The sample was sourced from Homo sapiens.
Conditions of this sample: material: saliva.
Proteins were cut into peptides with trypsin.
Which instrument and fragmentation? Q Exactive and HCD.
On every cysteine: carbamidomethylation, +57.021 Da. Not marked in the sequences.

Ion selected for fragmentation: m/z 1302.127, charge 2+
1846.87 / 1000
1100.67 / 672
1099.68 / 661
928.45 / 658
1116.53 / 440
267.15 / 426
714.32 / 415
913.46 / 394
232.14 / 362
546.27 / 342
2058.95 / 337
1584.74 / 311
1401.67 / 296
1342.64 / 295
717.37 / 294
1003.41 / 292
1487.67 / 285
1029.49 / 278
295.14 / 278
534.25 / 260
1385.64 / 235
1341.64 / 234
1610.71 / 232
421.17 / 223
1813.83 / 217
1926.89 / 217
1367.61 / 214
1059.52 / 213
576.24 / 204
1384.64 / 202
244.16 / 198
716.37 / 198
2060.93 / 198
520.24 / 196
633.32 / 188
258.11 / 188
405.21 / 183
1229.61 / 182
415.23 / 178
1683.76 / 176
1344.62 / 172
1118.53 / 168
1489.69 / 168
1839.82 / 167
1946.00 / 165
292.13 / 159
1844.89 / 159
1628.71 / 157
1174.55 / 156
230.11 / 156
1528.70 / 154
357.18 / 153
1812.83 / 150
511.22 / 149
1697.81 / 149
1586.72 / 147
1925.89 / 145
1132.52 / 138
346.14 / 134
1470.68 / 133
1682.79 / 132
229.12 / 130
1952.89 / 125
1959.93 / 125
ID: EEDRIIPGGIYNADLNDEWVQR via the M+1 peak (tentative, 40%); alternatively other (tentative, 60%)
Neutral mass: 2602.239 Da (M+1 peak)
Interpreted peaks:
1846.87: y16
717.37: y5
1059.52: y8
1174.55: y9
1959.93: y17